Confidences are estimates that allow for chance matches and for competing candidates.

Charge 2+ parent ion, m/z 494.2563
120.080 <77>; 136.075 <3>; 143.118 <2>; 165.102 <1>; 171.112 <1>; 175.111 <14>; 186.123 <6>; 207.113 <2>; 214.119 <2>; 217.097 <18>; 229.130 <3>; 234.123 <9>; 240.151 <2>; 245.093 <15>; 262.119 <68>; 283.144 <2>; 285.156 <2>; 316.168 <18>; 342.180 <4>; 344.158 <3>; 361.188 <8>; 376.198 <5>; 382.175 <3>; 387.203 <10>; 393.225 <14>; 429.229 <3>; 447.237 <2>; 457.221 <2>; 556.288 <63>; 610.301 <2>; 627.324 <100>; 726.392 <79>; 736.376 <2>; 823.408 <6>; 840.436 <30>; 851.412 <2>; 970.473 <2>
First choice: FNVAYFAR [confident]
Chemical formula: C48H66N12O11
Monoisotopic mass: 986.4974 Da
Share of listed intensity explained: 86%
Cleavages seen: 5 of 7
Precursor neutral mass: 986.498 Da
Order not fixed by the main ion series: F6-R8
Marked peaks: {"F immonium": 120.080, "Y immonium": 136.075, "int(VA-CO)": 143.118, "int(VA)": 171.112, "int(NV-CO)": 186.123, "int(NV)": 214.119, "y2-NH3": 229.130, "a2": 234.123, "b2-NH3": 245.093, "b2": 262.119, "int(NVA)": 285.156, "b3-NH3": 344.158, "b3": 361.188, "y3-NH3": 376.198, "int(AYF)": 382.175, "y3": 393.225, "y4": 556.288, "y5-NH3": 610.301, "y5": 627.324, "y6": 726.392, "y7-NH3": 823.408, "y7": 840.436}

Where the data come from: Protease for the digest: trypsin.